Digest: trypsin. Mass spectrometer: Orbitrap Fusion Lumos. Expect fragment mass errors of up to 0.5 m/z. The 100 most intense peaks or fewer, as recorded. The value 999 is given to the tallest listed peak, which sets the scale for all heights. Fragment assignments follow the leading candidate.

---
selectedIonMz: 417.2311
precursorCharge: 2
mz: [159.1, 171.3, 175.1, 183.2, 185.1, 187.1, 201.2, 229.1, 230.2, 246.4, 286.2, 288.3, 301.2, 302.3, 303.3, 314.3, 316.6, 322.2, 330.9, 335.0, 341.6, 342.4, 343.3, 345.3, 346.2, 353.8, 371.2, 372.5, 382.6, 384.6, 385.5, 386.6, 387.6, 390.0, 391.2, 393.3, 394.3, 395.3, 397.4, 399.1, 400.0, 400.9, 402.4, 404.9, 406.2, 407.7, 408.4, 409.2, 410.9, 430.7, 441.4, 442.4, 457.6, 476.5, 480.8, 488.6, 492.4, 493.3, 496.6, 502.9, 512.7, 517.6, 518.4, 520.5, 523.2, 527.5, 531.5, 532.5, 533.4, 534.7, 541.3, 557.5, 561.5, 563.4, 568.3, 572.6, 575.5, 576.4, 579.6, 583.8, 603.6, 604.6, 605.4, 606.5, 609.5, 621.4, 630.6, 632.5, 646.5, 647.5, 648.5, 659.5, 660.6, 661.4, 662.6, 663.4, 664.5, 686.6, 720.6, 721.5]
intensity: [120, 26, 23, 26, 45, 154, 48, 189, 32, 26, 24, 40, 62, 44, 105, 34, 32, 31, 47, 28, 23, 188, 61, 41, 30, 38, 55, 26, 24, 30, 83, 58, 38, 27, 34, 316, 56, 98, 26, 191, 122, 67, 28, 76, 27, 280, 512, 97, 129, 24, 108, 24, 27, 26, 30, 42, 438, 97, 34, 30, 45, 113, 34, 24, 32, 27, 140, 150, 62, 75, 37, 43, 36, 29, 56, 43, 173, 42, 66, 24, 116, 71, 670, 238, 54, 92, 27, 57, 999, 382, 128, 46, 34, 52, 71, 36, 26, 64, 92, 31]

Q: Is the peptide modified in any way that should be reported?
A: Yes: oxidation on M6.

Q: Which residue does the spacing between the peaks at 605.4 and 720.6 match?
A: The separation is 115.2, consistent with aspartate (D) at residue mass 115.0.

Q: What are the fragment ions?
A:
175.1: y_1
393.3: y_3
492.4: y_4
605.4: y_5
303.3: y_5^2
720.6: y_6
229.1: b_2
342.4: b_3
441.4: b_4
659.5: b_6
408.4: p-18^2
394.3: y_3+i
442.4: b_4+i
493.3: y_4+i
606.5: y_5+i
721.5: y_6+i

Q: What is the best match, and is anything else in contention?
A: LDIVAM(ox)R
Conf.: 95%

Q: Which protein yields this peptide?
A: AAA+ ATPase domain-containing protein (SELMODRAFT_185567, D8T5C2), residues 422 to 428; the same sequence is also encoded elsewhere (other genes: 1).